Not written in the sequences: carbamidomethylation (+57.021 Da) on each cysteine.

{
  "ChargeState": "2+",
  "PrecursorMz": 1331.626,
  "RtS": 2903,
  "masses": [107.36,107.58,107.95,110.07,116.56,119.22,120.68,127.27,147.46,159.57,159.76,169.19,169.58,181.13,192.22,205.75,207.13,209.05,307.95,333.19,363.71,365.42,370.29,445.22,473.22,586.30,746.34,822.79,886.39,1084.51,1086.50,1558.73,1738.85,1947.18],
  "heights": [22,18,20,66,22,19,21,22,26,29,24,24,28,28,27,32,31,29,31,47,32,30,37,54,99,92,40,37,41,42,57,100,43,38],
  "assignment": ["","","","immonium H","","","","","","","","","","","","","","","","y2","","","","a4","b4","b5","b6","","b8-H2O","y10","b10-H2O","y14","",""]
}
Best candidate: ATYHLCGTSLPDVYGGFGTNFAWK
Confidence: 90%
Elemental formula: C123H172N30O35S
Theoretical neutral mass: 2661.2322 Da
Share of listed intensity explained: 49%
Bonds covered: 6 of 23
Observed mass: 2661.237 Da
Residues the ladder does not order: A1-H4, G7-L10, P11-Y14, G15-A22, W23-K24

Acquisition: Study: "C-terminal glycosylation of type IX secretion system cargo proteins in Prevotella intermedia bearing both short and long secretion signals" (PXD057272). Source species: Prevotella intermedia ATCC 25611 = DSM 20706. The sample: strain: ATCC 25611; medium: brain-heart infusion and tryptic soy broth with hemin, vitamin K and cysteine; time: 24 h growth. The proteins were cleaved with trypsin. MS instrument: Orbitrap Fusion Lumos.